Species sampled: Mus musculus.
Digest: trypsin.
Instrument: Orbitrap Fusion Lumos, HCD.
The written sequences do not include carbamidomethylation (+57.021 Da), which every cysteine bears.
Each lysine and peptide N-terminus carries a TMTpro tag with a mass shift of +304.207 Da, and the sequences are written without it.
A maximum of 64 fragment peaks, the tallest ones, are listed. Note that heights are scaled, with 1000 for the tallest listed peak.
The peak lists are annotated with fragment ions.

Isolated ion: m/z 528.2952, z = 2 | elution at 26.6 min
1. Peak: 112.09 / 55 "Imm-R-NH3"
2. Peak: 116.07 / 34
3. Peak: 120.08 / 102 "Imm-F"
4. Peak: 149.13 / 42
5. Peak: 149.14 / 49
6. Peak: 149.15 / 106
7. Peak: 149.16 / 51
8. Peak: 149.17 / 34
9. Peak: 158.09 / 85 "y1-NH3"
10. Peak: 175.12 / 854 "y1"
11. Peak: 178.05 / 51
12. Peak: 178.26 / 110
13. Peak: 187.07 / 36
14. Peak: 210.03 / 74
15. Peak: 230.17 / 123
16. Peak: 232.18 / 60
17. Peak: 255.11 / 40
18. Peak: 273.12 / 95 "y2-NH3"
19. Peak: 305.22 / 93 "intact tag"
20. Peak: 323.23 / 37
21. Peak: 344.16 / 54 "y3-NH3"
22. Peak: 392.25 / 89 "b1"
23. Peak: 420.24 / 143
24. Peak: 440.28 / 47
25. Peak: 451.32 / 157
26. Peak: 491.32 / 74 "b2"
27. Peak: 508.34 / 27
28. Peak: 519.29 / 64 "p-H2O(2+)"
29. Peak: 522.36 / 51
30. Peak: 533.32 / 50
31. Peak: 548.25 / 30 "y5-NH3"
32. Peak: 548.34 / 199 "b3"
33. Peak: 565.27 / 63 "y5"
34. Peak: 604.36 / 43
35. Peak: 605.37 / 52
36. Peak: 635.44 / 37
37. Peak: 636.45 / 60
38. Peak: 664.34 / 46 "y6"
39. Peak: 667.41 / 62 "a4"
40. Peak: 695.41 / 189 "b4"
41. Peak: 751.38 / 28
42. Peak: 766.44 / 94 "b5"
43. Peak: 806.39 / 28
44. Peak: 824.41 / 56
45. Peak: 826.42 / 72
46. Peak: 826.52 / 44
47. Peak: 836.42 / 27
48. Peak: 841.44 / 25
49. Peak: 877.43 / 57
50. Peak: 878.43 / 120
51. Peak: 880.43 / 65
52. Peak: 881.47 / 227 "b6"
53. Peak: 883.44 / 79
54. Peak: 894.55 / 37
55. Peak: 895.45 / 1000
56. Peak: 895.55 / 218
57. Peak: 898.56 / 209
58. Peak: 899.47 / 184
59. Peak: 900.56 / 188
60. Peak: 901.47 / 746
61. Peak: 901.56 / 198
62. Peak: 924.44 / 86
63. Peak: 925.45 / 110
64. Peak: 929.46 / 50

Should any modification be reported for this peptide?
Nope.

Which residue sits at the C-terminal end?
Arginine, R.

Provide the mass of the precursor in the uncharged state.
1054.576 Da, where the mass equals 2 times (m/z − 1.00728).

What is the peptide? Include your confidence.
- SVGFADR	0.99

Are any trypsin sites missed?
It has none.

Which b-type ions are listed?
b1, b2, b3, b4, b5 and b6.

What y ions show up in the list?
y1, y5 and y6.